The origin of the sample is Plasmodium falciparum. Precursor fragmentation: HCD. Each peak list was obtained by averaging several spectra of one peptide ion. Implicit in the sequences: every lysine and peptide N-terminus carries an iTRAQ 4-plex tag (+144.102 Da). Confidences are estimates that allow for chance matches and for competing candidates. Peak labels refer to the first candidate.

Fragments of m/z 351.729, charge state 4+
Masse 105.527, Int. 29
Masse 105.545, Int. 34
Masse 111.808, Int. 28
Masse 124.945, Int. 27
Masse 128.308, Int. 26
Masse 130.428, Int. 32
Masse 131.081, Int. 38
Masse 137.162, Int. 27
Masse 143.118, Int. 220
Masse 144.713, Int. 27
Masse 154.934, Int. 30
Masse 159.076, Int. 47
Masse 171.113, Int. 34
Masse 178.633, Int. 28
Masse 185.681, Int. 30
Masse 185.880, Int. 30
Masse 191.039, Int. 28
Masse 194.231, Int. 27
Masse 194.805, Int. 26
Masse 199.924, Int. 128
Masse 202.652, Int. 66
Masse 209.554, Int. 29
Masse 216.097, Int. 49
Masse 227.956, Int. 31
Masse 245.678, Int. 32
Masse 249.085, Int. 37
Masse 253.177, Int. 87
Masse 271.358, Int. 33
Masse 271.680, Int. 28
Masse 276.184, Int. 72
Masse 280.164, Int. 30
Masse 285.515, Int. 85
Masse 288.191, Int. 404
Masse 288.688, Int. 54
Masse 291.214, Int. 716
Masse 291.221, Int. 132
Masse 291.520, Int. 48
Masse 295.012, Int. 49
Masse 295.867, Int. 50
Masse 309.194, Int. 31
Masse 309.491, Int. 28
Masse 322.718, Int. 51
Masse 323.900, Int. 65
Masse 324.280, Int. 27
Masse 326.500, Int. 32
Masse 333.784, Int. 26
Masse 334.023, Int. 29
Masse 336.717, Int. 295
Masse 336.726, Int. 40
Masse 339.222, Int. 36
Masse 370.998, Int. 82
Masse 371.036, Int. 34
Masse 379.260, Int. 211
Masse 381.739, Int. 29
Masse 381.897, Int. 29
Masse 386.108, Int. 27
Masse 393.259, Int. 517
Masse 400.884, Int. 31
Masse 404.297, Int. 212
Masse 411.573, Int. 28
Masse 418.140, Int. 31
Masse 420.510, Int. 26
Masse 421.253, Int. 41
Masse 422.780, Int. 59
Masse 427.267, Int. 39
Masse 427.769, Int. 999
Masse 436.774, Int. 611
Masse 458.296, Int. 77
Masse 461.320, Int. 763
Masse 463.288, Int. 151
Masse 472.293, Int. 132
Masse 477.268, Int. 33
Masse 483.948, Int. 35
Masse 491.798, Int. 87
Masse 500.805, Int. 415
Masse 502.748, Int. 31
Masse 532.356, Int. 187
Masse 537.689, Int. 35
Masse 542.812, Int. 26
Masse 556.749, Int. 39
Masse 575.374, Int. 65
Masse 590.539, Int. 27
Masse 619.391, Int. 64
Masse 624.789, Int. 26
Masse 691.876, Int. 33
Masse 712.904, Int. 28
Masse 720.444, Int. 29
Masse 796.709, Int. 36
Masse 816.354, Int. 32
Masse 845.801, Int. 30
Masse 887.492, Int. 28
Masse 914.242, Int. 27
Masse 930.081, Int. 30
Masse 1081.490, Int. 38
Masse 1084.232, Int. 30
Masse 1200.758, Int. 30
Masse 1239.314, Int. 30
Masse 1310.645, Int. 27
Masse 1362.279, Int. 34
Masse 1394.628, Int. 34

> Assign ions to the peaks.
  131.081 int SA-CO
  143.118 int GI-CO
  159.076 int SA
  171.113 int GI
  202.652 y2++
  216.097 int SAG
  288.191 b3++
  288.688 b3++ 13C
  291.214 y1
  336.717 b4++
  393.259 b5++
  404.297 y2
  427.769 b6-H2O++
  436.774 b6++
  461.320 y3
  463.288 b7-H2O++
  472.293 b7++
  491.798 b8-H2O++
  500.805 b8++
  532.356 y4
  575.374 b3
  619.391 y5

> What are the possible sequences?
KSAPISAGIK (almost certain, 99%)

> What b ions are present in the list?
b3, b4, b5, b6, b7 and b8.

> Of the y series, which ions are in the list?
y1, y2, y3, y4 and y5.